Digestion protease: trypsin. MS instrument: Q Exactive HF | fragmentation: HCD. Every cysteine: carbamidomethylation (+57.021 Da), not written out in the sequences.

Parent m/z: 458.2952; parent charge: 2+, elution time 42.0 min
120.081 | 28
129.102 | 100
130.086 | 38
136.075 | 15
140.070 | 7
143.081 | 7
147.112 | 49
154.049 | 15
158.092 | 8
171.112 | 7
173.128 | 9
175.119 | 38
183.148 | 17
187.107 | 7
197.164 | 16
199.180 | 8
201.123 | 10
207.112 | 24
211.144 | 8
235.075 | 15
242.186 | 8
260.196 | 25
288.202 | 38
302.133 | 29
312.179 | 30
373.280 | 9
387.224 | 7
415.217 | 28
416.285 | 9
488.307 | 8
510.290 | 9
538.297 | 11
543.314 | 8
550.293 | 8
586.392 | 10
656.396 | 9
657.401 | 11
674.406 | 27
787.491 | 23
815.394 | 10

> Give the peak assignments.
147.112 is y1, 260.196 is y2, 373.280 is y3, 488.307 is y4, 674.406 is y6, 787.491 is y7, 242.186 is b2, 543.314 is b5, 656.396 is b6, 129.102 is y1-H2O, 130.086 is y1-NH3, 302.133 is internal-SVD, 415.217 is internal-LSVD

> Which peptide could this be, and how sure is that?
KLSVDLIK
How sure: 99%

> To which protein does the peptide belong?
Dual specificity tyrosine-phosphorylation-regulated kinase 1A (Dyrk1a, Q61214), residues 95 to 102 (not unique: other genes encoding it, 1).

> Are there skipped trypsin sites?
The number of missed sites is 1: after K1.